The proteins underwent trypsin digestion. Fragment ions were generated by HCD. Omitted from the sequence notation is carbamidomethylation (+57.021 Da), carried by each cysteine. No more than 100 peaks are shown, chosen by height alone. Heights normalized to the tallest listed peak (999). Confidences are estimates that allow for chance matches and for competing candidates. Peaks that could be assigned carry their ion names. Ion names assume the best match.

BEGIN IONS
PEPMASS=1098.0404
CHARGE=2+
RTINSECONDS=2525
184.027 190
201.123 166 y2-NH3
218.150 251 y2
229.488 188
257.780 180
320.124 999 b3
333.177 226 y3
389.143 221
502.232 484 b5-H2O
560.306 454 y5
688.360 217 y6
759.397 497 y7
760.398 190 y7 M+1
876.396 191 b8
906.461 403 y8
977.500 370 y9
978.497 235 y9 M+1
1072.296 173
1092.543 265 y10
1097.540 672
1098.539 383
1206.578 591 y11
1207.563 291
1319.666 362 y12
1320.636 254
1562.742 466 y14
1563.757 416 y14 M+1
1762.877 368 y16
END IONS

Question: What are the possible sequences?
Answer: DGFISLNELNDAFAQNLDAK, high, 99%

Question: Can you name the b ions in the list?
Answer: b3 and b8.

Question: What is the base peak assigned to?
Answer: Identity of m/z 320.124: b3 - the first 3 residues (DGF), charge 1+.

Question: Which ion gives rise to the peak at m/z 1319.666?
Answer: The signal at m/z 1319.666 corresponds to y12, namely the last 12 residues (LNDAFAQNLDAK), charge 1+.

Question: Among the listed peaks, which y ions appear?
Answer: y2, y3, y5, y6, y7, y8, y9, y10, y11, y12, y14 and y16.